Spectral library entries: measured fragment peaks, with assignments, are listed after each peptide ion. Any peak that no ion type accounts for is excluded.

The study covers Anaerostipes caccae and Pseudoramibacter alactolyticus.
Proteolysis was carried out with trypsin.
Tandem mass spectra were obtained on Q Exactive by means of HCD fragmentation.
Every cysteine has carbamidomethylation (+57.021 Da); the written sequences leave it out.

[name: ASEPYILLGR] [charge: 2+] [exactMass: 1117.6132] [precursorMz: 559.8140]
#mass/charge	relative abundance	Ion
84.0450	10.5	immonium E-H2O
86.0970	100.0	immonium L/I
102.0554	34.3	immonium E
131.0817	7.0	a2
136.0758	43.1	immonium Y
141.0662	12.5	b2-H2O
159.0762	7.8	b2
175.1190	9.7	y1
199.0719	4.0	int SE-H2O
217.0826	3.6	int SE
232.1404	7.4	y2
233.1286	13.4	int PY-CO
261.1234	16.1	int PY
270.1085	10.4	b3-H2O
345.2246	12.1	y3
416.2578	14.9	y7²⁺
458.3092	22.9	y4
571.3919	23.1	y5
734.4572	17.6	y6
831.5093	51.0	y7
942.5354	3.1	y8-H2O
960.5444	3.9	y8
Chance of being right: 99%

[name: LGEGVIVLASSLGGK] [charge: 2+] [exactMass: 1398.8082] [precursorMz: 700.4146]
#mass/charge	relative abundance	Ion
102.0553	21.2	immonium E
129.1024	68.4	y1-H2O
130.0870	9.0	y1-NH3
143.1180	50.6	a2
147.1131	24.2	y1
157.0973	10.4	int GV
171.1129	55.7	b2
185.1647	16.2	int VI-CO
187.0715	28.1	int GE
201.1232	17.6	int SL
213.1600	14.4	int VI
228.1343	15.4	int LGG
244.0925	29.3	int GEG
258.1447	8.7	int SLG
261.1567	23.3	y3
270.1821	8.3	int GVI
300.1557	23.4	b3
315.1671	23.9	int SLGG
343.1607	29.2	int GEGV
357.1766	28.0	b4
374.2397	11.1	y4
428.2529	50.4	a5
438.2340	9.0	b5-H2O
456.2432	30.9	b5
461.2708	12.5	y5
548.3011	34.0	y6
619.3417	58.9	y7
714.4160	9.9	y8-H2O
732.4267	83.3	y8
831.4970	91.9	y9
944.5787	100.0	y10
Chance of being right: 99%

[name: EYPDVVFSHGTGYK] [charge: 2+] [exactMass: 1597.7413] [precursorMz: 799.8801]
#mass/charge	relative abundance	Ion
110.0714	4.0	immonium H
120.0809	2.8	immonium F
129.1018	9.4	y1-H2O
130.0858	5.9	y1-NH3
136.0754	23.6	immonium Y
147.1124	10.0	y1
185.0921	7.4	int PD-CO
213.0870	84.7	int PD
265.1181	68.6	a2
293.1131	10.3	b2
310.1754	4.3	y2
312.1551	71.3	int PDV
367.1965	10.6	y3
411.2238	16.0	int PDVV
468.2436	5.6	y4
487.1826	11.7	b4-H2O
498.2524	6.1	y9²⁺
507.2487	4.7	y5-H2O
525.2660	33.6	y5
547.7867	10.6	y10²⁺
576.2676	5.7	a5
604.2647	5.0	b5
644.8191	4.8	y12-H2O²⁺
645.3214	6.6	y12-NH3²⁺
653.8250	100.0	y12²⁺
662.3268	25.4	y6
749.3599	39.4	y7
790.8780	8.0	prec-H2O²⁺
791.3764	8.8	prec-NH3²⁺
878.4244	7.1	y8-H2O
896.4244	93.7	y8
995.4977	79.3	y9
1094.5592	26.1	y10
1209.5972	33.4	y11
1288.6470	10.2	y12-H2O
1306.6411	61.7	y12
Chance of being right: 99%